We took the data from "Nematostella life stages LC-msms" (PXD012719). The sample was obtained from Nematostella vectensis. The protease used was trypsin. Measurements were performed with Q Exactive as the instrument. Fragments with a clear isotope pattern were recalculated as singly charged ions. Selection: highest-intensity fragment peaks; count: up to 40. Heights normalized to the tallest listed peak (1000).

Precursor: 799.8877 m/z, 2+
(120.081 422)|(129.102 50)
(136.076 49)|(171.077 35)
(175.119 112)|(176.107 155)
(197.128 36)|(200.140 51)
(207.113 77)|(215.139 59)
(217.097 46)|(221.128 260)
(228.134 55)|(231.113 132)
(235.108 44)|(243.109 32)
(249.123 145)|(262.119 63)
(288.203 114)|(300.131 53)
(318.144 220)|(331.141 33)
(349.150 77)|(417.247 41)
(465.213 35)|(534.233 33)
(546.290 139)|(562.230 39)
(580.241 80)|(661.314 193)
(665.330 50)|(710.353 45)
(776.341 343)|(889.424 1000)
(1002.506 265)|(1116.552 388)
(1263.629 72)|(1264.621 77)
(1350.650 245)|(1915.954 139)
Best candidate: FTSFNILDDEELR (0.99)
Formula: C71H107N17O25; Matched intensity: 87%; Backbone bonds with an ion: 11 of 12; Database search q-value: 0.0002; Protein's organism: Nematostella vectensis; Measured neutral mass: 1597.761 Da; Order not shown by the fragments: F1-T2
Peak labels: 120.081 = immonium F | 175.119 = y1 | 200.140 = internal NI-28 | 207.113 = internal SF-28 | 217.097 = internal SF-18 | 221.128 = a2 | 228.134 = internal NI | 231.113 = b2-18 | 235.108 = internal SF | 249.123 = b2 | 262.119 = internal FN | 288.203 = y2 | 318.144 = b3-18 | 331.141 = internal SFN-18 | 349.150 = internal SFN | 417.247 = y3 | 465.213 = b4-18 | 546.290 = y4 | 580.241 = b5-17 | 661.314 = y5 | 710.353 = b6 | 776.341 = y6 | 889.424 = y7 | 1002.506 = y8 | 1116.552 = y9 | 1263.629 = y10 | 1264.621 = y10 M+1 | 1350.650 = y11